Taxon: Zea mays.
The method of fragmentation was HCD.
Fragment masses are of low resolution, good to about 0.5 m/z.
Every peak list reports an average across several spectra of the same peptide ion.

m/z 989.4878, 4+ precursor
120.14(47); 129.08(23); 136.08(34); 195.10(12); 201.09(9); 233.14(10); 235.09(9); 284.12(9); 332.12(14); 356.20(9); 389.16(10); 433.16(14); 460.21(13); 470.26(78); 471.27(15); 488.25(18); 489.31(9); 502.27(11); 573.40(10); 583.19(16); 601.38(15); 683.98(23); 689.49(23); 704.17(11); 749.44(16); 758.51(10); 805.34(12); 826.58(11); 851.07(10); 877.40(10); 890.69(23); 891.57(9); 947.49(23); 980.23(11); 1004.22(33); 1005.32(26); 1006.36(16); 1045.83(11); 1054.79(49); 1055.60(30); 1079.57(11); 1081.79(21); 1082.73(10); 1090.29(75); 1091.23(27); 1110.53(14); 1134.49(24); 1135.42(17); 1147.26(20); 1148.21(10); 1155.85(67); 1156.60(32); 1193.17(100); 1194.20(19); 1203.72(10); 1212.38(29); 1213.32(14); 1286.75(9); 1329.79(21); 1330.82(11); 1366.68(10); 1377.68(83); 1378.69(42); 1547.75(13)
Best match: KPTTEFTAEEYSFLMATN[+0.9840]LESAYHLC[+57.0215]QIAHPLLK (65%) or KPTTEFTAEEYSFLMATNLESAYHLC[+57.0215]Q[+0.9840]IAHPLLK (35%)
Fragment ions (top candidate): 120.14 imm(F), 129.08 y(1)-H2O, 136.08 imm(Y), 356.20 y(3)-NH3, 460.21 y(8) 2+, 470.26 y(4), 471.27 y(4) M+1, 805.34 b(7), 890.69 y(15) 2+, 1004.22 y(17) 2+, 1054.79 y(18) 2+, 1079.57 y(9), 1090.29 y(19) 2+, 1134.49 b(10), 1135.42 b(10) M+1, 1147.26 y(20)-H2O 2+, 1155.85 y(20) 2+, 1203.72 y(21)-H2O 2+, 1329.79 y(11) or y(23) 2+, 1366.68 b(12)-H2O